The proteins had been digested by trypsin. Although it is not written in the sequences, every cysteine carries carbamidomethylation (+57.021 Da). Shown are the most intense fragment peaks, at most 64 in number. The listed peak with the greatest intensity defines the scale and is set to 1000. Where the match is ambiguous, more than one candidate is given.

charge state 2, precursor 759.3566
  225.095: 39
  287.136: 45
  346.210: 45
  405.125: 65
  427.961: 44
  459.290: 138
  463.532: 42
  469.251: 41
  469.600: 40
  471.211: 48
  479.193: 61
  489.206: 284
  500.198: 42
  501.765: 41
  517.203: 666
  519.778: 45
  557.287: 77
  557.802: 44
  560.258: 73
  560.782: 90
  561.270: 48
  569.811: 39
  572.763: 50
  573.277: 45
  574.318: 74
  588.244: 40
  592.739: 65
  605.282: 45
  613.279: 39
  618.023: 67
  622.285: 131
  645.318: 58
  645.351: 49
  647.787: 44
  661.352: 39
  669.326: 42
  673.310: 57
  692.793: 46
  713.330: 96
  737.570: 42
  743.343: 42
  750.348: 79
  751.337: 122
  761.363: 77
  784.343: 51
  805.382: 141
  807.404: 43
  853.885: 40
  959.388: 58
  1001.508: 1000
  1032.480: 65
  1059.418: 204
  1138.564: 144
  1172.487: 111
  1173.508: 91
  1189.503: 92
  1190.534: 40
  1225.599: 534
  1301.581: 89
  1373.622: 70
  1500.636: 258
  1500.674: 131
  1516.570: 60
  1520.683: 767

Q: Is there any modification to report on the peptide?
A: None.

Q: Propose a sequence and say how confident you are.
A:
1) YESHPVCADLQAK, probability 99%

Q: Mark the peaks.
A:
346.210  y3
459.290  y4
574.318  y5
645.351  y6
805.382  y7
1001.508  y9
1138.564  y10
1225.599  y11
517.203  b4
713.330  b6
1059.418  b9
1172.487  b10
557.287  y5-NH3
560.782  y10-H2O^2+
561.270  y10-NH3^2+
489.206  a4
750.348  precursor-H2O^2+

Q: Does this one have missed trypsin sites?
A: Zero missed sites.